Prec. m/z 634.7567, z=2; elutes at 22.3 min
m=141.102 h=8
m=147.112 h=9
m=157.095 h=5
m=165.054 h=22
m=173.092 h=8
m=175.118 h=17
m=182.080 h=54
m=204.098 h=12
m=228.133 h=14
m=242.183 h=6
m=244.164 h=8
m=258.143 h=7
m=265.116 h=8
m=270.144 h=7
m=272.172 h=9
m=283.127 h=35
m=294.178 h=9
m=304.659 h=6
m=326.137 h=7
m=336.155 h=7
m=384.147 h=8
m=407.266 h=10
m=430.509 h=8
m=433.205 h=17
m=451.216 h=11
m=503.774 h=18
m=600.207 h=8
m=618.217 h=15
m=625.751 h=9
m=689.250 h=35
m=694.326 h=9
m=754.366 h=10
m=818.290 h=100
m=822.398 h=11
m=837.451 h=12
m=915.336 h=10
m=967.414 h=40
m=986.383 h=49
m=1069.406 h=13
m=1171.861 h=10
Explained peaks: [(182.08, "y1 +Y"), (283.13, "y2 +T"), (451.22, "y4 +PA"), (618.22, "b5"), (689.25, "b6 +A"), (818.29, "b7 +E"), (915.34, "b8 +P"), (986.38, "b9 +A"), (265.12, "y2-H2O"), (336.16, "y3-H2O"), (433.21, "y4-H2O"), (600.21, "b5-H2O"), (1069.41, "b10-H2O"), (625.75, "prec-H2O²⁺"), (173.09, "int(AT)"), (270.14, "int(PAT)")]
Match: DDYSHAEPATY
Posterior probability: 0.99
Competing matches: n/a
Chemical formula: C55H73N13O22
Calculated monoisotopic mass: 1267.4993 Da
Precursor error: -0.4 ppm
Share of listed intensity explained: 58%
Backbone bonds with an ion: 6 of 10
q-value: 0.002
Observed mass: 1267.499 Da
Peptide ends: one end was not made by the enzyme
Stretches of unproven order: D1-H5

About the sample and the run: Source species: Arabidopsis thaliana. Experimental condition: strain: PSB-D cell culture; material: cell suspension culture cells. The peptides come from proteins digested with trypsin. What were the spectra measured on? Q Exactive.